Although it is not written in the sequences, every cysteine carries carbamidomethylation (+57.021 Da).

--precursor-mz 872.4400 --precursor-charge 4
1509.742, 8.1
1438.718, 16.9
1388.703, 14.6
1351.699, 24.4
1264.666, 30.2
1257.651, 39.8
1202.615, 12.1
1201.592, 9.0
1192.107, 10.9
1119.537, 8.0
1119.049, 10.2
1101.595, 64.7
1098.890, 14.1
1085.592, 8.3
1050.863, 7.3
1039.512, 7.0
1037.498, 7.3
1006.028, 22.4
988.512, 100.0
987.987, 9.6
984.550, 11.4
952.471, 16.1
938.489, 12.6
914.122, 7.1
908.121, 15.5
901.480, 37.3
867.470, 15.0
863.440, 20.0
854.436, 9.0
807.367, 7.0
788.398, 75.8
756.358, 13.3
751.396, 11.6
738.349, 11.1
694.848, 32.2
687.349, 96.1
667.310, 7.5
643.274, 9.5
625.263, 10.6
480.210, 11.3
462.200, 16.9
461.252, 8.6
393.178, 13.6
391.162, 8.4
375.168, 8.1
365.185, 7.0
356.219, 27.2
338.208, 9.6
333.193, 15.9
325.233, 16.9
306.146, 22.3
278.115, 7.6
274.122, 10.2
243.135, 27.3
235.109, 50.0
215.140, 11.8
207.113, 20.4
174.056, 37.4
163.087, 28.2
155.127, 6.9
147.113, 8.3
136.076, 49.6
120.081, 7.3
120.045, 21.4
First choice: AKAGVETTTPSKQSNN(+0.98)KYAASSYLSLTPEQWK
Confidence: very weak, 30%
Could also be: AKAGVETTTPSKQSN(+0.98)NKYAASSYLSLTPEQWK - very weak, 30%; AKAGVETTTPSKQ(+0.98)SNNKYAASSYLSLTPEQWK - very weak, 15%; AKAGVETTTPSKQSNNKYAASSYLSLTPEQWK isolated at M+1 - very weak, 10%
Peak labels for the leading candidate: 988.512 = y8; 687.349 = y5; 788.398 = y6; 1101.595 = y9; 235.109 = internal YA; 136.076 = Y immonium; 901.480 = y7; 1264.666 = y10; 1351.699 = y11; 306.146 = internal YAA; 207.113 = internal YA-CO; 863.440 = b17-H2O²⁺; 1438.718 = y12; 333.193 = y2; 393.178 = internal YAAS; 938.489 = b10-H2O; 215.140 = internal LT; 461.252 = y3; 147.113 = y1

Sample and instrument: In terms of species, the sample is from Homo sapiens. The method of fragmentation was HCD.